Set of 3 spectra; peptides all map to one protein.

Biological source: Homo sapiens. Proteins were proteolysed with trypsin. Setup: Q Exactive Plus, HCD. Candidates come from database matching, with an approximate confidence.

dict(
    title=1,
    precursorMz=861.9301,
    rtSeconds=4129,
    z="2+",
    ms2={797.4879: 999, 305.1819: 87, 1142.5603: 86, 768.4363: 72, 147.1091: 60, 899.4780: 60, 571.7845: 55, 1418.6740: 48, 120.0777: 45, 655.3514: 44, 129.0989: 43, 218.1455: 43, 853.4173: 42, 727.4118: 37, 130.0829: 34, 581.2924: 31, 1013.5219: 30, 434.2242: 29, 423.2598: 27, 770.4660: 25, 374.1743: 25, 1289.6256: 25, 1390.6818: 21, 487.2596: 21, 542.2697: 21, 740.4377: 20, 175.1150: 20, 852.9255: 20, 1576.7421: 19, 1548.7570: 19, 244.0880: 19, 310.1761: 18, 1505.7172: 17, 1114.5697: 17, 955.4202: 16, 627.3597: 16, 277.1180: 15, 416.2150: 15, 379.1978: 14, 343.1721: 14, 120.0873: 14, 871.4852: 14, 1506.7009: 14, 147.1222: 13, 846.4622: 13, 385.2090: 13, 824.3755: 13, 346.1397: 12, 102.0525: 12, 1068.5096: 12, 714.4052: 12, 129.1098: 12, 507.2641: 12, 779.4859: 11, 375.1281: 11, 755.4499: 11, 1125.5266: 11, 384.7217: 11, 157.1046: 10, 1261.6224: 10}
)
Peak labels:
  305.1819 y3 +SAK
  434.2242 y4 +E
  581.2924 y5 +F
  824.3755 y7 +NE
  955.4202 y8 +M
  1068.5096 y9 +L
  343.1721 b3 +RGE
  542.2697 b5 +AQ
  655.3514 b6 +L
  768.4363 b7 +L
  384.7217 b7^2
  899.4780 b8 +M
  1013.5219 b9 +N
  507.2641 b9^2
  1142.5603 b10 +E
  571.7845 b10^2
  1289.6256 b11 +F
  1418.6740 b12 +E
  1505.7172 b13 +S
  1576.7421 b14 +A
  416.2150 y4-18
  1125.5266 b10-17
  627.3597 a6
  740.4377 a7
  871.4852 a8
  1114.5697 a10
  1390.6818 a12
  1548.7570 a14
  852.9255 prec-18^2
  853.4173 prec-17^2
Interpretation: RGEAQLLMNEFESAK
Confidence in the match: 99%

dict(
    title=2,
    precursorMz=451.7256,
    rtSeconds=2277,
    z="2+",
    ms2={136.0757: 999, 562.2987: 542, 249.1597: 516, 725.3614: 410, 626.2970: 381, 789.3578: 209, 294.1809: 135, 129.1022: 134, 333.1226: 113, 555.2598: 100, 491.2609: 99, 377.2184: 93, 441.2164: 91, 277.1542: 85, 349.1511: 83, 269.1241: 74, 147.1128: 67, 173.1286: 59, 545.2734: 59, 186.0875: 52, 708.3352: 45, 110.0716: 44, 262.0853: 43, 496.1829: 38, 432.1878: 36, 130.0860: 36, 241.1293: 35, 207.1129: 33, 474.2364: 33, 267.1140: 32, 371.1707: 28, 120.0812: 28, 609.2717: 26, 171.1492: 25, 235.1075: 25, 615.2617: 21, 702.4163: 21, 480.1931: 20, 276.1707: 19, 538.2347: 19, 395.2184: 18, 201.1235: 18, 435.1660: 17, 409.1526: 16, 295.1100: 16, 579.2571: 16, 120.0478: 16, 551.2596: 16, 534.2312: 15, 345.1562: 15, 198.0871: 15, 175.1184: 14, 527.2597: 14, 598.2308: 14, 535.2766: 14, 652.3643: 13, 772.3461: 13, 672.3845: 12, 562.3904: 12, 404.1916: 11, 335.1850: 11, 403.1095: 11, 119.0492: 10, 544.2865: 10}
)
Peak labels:
  147.1128 y1 +K
  294.1809 y2 +F
  441.2164 y3 +M(+15.99)
  555.2598 y4 +N
  626.2970 y5 +A
  789.3578 y6 +Y
  277.1542 b2 +IY
  609.2717 b5 +ANM(+15.99)
  129.1022 y1-18
  130.0860 y1-17
  276.1707 y2-18
  377.2184 y3-64
  491.2609 y4-64
  538.2347 y4-17
  562.2987 y5-64
  725.3614 y6-64
  545.2734 b5-64
  249.1597 a2
  186.0875 int. AN
  207.1129 int. YA-28
  235.1075 int. YA
  262.0853 int. NM(+15.99)
  267.1140 int. M(+15.99)F-28
  295.1100 int. M(+15.99)F
  333.1226 int. ANM(+15.99)
  349.1511 int. YAN
  409.1526 int. NM(+15.99)F
  480.1931 int. ANM(+15.99)F
  496.1829 int. YANM(+15.99)
  120.0812 immonium F
  136.0757 immonium Y
Interpretation: IYANM(+15.99)FK
Confidence in the match: 99%

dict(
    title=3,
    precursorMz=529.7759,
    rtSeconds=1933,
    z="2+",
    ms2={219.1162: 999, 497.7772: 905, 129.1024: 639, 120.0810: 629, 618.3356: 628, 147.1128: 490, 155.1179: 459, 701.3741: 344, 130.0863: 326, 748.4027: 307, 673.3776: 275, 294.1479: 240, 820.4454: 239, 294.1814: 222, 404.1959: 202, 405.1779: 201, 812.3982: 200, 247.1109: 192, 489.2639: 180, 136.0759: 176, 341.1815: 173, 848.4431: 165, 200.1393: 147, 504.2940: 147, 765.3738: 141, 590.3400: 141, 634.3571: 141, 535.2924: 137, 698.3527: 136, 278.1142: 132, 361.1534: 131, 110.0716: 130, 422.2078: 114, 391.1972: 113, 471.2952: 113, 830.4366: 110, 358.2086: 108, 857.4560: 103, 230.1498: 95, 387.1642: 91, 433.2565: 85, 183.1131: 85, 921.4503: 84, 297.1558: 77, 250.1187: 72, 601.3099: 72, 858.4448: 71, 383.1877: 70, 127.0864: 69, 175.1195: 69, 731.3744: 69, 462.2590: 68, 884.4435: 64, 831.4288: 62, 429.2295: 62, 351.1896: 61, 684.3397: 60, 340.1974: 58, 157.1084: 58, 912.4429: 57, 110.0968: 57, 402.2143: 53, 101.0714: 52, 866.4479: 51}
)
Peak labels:
  147.1128 y1 +K
  294.1814 y2 +F
  433.2565 b3 +RIY
  504.2940 b4 +A
  618.3356 b5 +N
  765.3738 b6 +M(+15.99)
  383.1877 b6^2
  912.4429 b7 +F
  129.1024 y1-18
  130.0863 y1-17
  601.3099 b5-17
  701.3741 b6-64
  848.4431 b7-64
  590.3400 a5
  884.4435 a7
  497.7772 prec-64^2
  120.0810 immonium F
  136.0759 immonium Y
Interpretation: RIYANM(+15.99)FK
Confidence in the match: 99%
Likely interfering peptide: M(+15.99)VNYIQM(+15.99)K, 2+, precursor 529.75. Ions: b2 247.1109, y2 294.1479, b3 361.1534, y3 422.2078, y4 535.2924, y5 698.3527, y6 812.3982

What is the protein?
Peptidyl-prolyl cis-trans isomerase FKBP5 (FKBP5, Q13451).

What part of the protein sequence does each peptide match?
RGEAQLLMNEFESAK (357-371), RIYANMFK (407-414), IYANMFK (408-414).

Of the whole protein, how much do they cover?
Together they cover 23 out of 457 residues (5%).